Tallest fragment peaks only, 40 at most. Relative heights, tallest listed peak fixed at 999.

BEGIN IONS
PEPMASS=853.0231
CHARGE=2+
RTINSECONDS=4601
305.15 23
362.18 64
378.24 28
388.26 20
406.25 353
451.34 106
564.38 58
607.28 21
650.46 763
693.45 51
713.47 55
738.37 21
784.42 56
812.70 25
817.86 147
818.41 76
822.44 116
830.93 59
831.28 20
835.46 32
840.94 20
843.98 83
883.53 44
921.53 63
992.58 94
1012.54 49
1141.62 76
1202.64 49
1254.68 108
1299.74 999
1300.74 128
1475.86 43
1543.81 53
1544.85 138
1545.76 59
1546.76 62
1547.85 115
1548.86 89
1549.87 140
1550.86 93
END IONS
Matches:
* (+304.21)-TPPLAVEELK(+304.21) (99%)
Formula: C66[13C]14H135N13[15N]4O22 | Calculated mass: 1704.0319 Da | Matched intensity: 71% | Bonds covered: 8 of 9 | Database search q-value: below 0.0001 | Protein's organism: Streptomyces formicae | Neutral mass: 1704.032 Da | Residues the ladder does not order: P3-L4
Fragment matches: a1 = 378.24 | b1 = 406.25 | y1 = 451.34 | y2 = 564.38 | y9++ = 650.46 | y3 = 693.45 | b4 = 713.47 | b5 = 784.42 | y4 = 822.44 | parent-H2O++ = 843.98 | b6 = 883.53 | y5 = 921.53 | y6 = 992.58 | b7 = 1012.54 | b8 = 1141.62 | y8 = 1202.64 | b9 = 1254.68 | y9 = 1299.74 | y9 13C = 1300.74

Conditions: The sample comes from Streptomyces formicae. Sample details: material: whole-cell biomass; medium: SFM agar; time: 5 days growth. Proteolysis was carried out with trypsin. For these measurements the instrument was Orbitrap Eclipse and fragmentation was done by CID. MS2 resolution: low (0.5 m/z tolerance).